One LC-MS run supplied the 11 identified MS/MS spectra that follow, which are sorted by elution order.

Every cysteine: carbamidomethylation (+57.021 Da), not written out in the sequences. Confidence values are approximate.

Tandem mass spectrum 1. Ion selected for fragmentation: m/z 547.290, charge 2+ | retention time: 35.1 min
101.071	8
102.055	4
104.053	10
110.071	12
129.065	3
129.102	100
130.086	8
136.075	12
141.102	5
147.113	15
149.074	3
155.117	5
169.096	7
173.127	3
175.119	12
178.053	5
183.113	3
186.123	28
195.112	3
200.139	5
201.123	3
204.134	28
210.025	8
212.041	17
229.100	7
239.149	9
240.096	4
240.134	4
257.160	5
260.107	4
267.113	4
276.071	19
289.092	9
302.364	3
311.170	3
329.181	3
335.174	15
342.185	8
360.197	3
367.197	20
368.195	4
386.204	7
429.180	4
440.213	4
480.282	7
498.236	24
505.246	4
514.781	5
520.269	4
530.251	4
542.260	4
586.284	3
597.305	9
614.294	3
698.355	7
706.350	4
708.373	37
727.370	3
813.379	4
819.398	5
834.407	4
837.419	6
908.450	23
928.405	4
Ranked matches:
* GKAEPMIYGK (confident, 99%)
Identified fragments: 102.055 = imm E, 104.053 = imm M, 129.102 = y1-H2O, 130.086 = y1-NH3, 136.075 = imm Y, 147.113 = y1, 169.096 = b2-NH3, 186.123 = b2, 204.134 = y2, 239.149 = b3-H2O, 240.134 = b3-NH3, 257.160 = b3, 311.170 = int(KAE-H2O), 329.181 = int(KAE), 342.185 = int(PMI), 367.197 = y3, 368.195 = b4-H2O, 386.204 = b4, 429.180 = int(AEPM), 480.282 = y4, 505.246 = int(PMIY), 614.294 = b6, 708.373 = y6, 727.370 = b7, 819.398 = y7-H2O, 837.419 = y7, 908.450 = y8

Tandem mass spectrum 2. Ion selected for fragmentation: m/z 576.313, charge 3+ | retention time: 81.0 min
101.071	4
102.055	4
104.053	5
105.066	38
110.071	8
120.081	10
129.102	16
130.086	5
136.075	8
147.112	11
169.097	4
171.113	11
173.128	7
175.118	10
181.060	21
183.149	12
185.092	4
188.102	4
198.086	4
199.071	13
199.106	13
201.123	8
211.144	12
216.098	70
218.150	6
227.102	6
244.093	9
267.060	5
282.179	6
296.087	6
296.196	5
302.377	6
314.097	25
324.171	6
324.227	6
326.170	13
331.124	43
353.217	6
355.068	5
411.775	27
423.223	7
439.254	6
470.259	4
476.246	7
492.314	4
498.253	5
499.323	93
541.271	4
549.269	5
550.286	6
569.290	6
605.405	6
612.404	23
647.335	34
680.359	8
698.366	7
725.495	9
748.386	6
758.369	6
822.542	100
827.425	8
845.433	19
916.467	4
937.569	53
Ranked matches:
* ISLPETGLAPTPSSQTK (confident, 99%)
Identified fragments: 101.071 = imm Q, 102.055 = imm E, 129.102 = y1-H2O, 130.086 = y1-NH3, 147.112 = y1, 173.128 = a2, 201.123 = b2, 296.196 = b3-H2O, 324.171 = y6++, 423.223 = y8++, 550.286 = y5, 647.335 = y6, 680.359 = b7-H2O, 698.366 = b7, 748.386 = y7, 827.425 = y8-H2O, 845.433 = y8, 916.467 = y9
Probable second peptide in the scan: SQDPIIPALAK, charge 2, m/z 576.83; its peaks: 216.098 = b2, 218.150 = y2, 331.124 = b3, 499.323 = y5, 612.404 = y6, 725.495 = y7, 822.542 = y8, 937.569 = y9

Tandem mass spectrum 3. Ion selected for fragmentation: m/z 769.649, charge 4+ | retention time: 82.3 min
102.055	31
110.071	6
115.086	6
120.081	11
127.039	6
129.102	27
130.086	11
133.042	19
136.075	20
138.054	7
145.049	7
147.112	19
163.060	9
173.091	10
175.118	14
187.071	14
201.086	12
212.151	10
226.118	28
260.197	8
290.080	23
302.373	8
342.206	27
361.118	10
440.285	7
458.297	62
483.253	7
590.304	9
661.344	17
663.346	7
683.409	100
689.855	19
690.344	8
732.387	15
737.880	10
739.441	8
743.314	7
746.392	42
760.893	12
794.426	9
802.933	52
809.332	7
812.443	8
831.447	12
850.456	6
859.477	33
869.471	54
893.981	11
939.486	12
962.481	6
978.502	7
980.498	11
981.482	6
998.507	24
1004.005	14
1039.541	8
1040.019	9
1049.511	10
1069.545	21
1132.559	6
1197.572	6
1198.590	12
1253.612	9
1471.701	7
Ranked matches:
* KKPQSAVYSTGSSGILLCEAEGEPQPTIK (confident, 99%)
Identified fragments: 102.055 = imm E, 129.102 = b2++, 130.086 = y1-NH3, 133.042 = imm C(cam), 136.075 = imm Y, 147.112 = y1, 173.091 = int(EA-CO), 187.071 = int(EG), 201.086 = int(EA), 226.118 = int(PQ), 260.197 = y2, 290.080 = int(CE), 342.206 = y6++, 361.118 = int(CEA), 440.285 = y4-H2O, 458.297 = y4, 483.253 = int(PQSAV), 661.344 = b13++, 683.409 = y6, 689.855 = b14++, 737.880 = b15-NH3++, 739.441 = b7, 746.392 = b15++, 794.426 = y7-H2O, 802.933 = b16++, 812.443 = y7, 850.456 = b17-H2O++, 859.477 = b17++, 869.471 = y8, 939.486 = b18++, 980.498 = y9-H2O, 981.482 = y9-NH3, 998.507 = y9, 1004.005 = b19++, 1039.541 = b20++, 1069.545 = y10, 1132.559 = b22++, 1198.590 = y11, 1471.701 = y13

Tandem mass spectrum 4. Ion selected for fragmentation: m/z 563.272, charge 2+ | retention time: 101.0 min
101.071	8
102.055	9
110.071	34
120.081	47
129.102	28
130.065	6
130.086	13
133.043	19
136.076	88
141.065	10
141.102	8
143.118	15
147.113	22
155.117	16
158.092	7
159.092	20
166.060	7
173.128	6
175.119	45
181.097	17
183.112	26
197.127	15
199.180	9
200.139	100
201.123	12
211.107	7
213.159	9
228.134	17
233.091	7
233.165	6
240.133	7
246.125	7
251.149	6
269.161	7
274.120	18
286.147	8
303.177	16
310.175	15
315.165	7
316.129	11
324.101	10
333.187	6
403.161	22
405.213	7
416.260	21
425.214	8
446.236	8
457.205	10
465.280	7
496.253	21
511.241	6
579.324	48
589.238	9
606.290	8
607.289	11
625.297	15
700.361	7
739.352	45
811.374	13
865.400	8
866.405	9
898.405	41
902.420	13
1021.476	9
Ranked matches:
* NLSWEWYK (confident, 99%)
Identified fragments: 102.055 = imm E, 129.102 = y1-H2O, 130.086 = y1-NH3, 136.076 = imm Y, 147.113 = y1, 159.092 = imm W, 200.139 = a2, 211.107 = b2-NH3, 228.134 = b2, 310.175 = y2, 315.165 = b3, 403.161 = int(SWE), 496.253 = y3, 589.238 = int(SWEW), 607.289 = y4-H2O, 625.297 = y4, 811.374 = y5, 898.405 = y6

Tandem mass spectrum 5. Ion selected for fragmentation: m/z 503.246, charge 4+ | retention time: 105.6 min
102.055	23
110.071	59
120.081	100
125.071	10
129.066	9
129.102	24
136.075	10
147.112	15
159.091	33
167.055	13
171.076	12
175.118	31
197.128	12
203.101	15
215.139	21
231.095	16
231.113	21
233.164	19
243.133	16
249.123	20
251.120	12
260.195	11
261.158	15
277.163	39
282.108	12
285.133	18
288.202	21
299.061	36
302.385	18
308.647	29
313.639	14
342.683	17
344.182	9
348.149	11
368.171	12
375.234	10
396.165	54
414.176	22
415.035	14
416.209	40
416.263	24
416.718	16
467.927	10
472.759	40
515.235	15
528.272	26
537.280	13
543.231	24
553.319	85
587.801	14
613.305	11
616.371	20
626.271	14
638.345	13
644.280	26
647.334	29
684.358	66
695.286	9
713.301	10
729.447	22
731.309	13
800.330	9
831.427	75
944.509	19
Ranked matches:
* EFHFTSSTEIFMHQLR (confident, 99%)
Identified fragments: 102.055 = a1, 110.071 = imm H, 120.081 = imm F, 175.118 = y1, 203.101 = int(TE-CO), 215.139 = int(EI-CO), 231.095 = int(TE), 233.164 = int(IF-CO), 243.133 = int(EI), 249.123 = a2, 261.158 = int(IF), 277.163 = y4++, 285.133 = int(FH), 288.202 = y2, 342.683 = y5++, 344.182 = int(TEI), 396.165 = b3-H2O, 414.176 = b3, 416.263 = y3, 472.759 = y7++, 528.272 = y8-H2O++, 537.280 = y8++, 543.231 = b4-H2O, 553.319 = y4, 587.801 = y9++, 644.280 = b5-H2O, 684.358 = y5, 731.309 = b6-H2O, 831.427 = y6, 944.509 = y7

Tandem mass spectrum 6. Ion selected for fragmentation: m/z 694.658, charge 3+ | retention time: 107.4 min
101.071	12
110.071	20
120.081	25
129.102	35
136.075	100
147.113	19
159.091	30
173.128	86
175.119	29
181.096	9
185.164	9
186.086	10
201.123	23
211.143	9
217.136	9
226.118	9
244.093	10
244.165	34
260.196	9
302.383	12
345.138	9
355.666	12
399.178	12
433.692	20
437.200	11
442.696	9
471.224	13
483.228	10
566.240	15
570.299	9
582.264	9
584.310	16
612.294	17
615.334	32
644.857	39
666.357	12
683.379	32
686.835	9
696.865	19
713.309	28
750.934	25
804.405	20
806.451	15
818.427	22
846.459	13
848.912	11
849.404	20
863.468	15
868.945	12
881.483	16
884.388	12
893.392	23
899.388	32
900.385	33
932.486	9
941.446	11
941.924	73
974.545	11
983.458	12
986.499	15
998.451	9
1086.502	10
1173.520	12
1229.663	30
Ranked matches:
* TVPPYSHQSSVWFEMMR (probable, 90%)
Identified fragments: 101.071 = imm Q, 110.071 = imm H, 120.081 = imm F, 136.075 = imm Y, 159.091 = imm W, 173.128 = a2, 175.119 = y1, 201.123 = b2, 437.200 = y3, 566.240 = y4, 582.264 = int(PPYSH), 713.309 = y5, 884.388 = y14-NH3++, 899.388 = y6, 900.385 = y6 isotope, 998.451 = y7

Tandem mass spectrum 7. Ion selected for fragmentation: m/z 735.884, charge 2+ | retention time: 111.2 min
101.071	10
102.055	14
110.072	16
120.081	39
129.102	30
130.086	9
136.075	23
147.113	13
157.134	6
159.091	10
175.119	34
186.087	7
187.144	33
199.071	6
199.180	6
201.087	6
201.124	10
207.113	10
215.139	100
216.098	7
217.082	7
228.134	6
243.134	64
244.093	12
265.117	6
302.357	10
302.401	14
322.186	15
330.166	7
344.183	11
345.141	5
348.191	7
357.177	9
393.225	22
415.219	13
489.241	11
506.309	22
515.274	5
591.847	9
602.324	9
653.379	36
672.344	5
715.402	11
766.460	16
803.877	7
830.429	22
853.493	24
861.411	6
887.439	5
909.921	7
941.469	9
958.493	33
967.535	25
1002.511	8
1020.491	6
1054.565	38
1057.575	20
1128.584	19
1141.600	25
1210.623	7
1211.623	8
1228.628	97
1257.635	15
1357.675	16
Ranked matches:
* IESSSNSLFLAFR (confident, 99%)
Identified fragments: 102.055 = imm E, 120.081 = imm F, 175.119 = y1, 199.071 = int(ES-H2O), 201.124 = int(SL), 215.139 = a2, 217.082 = int(ES), 243.134 = b2, 322.186 = y2, 330.166 = b3, 348.191 = int(SLF), 393.225 = y3, 506.309 = y4, 653.379 = y5, 766.460 = y6, 853.493 = y7, 967.535 = y8, 1054.565 = y9, 1141.600 = y10, 1210.623 = y11-H2O, 1211.623 = y11-H2O isotope, 1228.628 = y11, 1357.675 = y12
Probable second peptide in the scan: TLEAVQDLLEQGR, charge 2, m/z 736.39; its peaks: 344.183 = b3, 415.219 = b4, 489.241 = y4, 602.324 = y5, 715.402 = y6, 830.429 = y7, 958.493 = y8, 1057.575 = y9, 1257.635 = y11

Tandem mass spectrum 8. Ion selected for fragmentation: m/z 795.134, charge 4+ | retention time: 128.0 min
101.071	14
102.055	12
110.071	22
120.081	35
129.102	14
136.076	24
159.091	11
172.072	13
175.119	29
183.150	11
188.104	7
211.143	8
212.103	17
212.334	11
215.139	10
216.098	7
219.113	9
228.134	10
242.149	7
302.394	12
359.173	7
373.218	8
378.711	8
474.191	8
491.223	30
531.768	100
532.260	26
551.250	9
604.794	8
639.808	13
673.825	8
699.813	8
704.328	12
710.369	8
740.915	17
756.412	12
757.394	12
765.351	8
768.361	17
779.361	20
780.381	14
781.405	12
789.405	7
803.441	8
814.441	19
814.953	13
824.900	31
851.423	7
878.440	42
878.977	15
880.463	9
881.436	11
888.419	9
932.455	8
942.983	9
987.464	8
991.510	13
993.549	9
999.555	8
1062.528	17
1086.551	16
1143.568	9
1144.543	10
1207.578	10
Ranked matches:
* GNLGMNCQQALQTLIQETDPGADYRIDR (probable, 90%)
Identified fragments: 101.071 = imm Q, 102.055 = imm E, 136.076 = imm Y, 172.072 = b2, 175.119 = y1, 531.768 = y9++, 639.808 = y11++, 704.328 = y12++, 768.361 = y13++, 824.900 = y14++, 881.436 = y15++, 1062.528 = y9, 1143.568 = y20-NH3++

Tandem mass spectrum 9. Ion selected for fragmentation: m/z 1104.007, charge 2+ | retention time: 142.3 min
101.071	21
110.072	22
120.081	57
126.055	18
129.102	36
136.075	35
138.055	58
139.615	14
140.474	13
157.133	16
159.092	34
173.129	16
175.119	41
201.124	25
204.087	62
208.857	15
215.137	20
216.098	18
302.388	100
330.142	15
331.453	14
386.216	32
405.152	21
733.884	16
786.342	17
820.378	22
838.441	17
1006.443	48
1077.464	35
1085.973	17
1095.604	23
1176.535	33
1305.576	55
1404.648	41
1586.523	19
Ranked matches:
* GLDTETWVEVAWCELQDR (probable, 90%)
Identified fragments: 101.071 = imm Q, 159.092 = imm W, 175.119 = y1, 820.378 = y6, 1006.443 = y7, 1077.464 = y8, 1176.535 = y9, 1305.576 = y10, 1404.648 = y11

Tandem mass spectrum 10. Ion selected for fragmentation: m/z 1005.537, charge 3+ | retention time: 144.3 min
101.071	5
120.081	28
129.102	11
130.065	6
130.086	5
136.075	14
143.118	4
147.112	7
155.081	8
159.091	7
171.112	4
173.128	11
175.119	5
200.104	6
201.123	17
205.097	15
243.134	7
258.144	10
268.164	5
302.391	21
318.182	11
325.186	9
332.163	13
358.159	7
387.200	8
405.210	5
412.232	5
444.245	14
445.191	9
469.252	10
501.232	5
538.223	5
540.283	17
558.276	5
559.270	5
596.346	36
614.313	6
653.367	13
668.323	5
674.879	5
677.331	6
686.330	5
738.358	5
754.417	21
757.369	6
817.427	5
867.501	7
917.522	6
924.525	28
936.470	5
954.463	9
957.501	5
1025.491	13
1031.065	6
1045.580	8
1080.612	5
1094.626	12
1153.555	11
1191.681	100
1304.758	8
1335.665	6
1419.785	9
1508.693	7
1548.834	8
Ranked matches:
* FGLSTFSDVAQLSLEDLPGLGITLAGHQK (confident, 99%)
Identified fragments: 101.071 = imm Q, 120.081 = imm F, 129.102 = y1-H2O, 130.086 = y1-NH3, 143.118 = int(GL-CO), 147.112 = y1, 155.081 = int(PG), 171.112 = int(GL), 173.128 = int(LS-CO), 200.104 = int(AQ), 201.123 = int(LS), 205.097 = b2, 243.134 = int(LE), 258.144 = y2-NH3, 268.164 = int(LPG), 318.182 = b3, 325.186 = int(PGLG), 358.159 = int(LED), 387.200 = b4-H2O, 405.210 = b4, 412.232 = y3, 445.191 = int(SLED), 469.252 = y4, 540.283 = y5, 596.346 = y12++, 653.367 = y6, 754.417 = y7, 867.501 = y8, 924.525 = y9, 954.463 = b9, 1025.491 = b10, 1031.065 = y20++, 1080.612 = y21++, 1094.626 = y11, 1153.555 = b11, 1191.681 = y12, 1304.758 = y13, 1335.665 = b13-H2O, 1419.785 = y14, 1548.834 = y15

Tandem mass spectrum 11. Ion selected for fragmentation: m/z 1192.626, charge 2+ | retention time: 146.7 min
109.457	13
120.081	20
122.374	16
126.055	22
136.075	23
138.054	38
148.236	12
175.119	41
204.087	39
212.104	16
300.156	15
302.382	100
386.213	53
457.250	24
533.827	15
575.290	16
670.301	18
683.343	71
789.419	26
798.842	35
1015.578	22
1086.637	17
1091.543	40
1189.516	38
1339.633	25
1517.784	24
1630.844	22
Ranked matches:
* VENPNSLLDQSTALLTLWVDR (probable, 90%)
Identified fragments: 175.119 = y1, 575.290 = y4, 789.419 = y6, 1015.578 = y8, 1086.637 = y9, 1517.784 = y13, 1630.844 = y14

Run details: Species in the dataset: Mus musculus and Rattus norvegicus. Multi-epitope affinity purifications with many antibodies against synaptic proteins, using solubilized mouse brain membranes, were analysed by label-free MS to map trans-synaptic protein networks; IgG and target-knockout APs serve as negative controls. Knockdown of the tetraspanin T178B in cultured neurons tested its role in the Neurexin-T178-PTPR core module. Sample details: material: brain membrane fraction; treatment: none (input membranes); method: Q Exactive HF-X, HCD top25. Peptides were generated by digestion with trypsin. These are HCD spectra.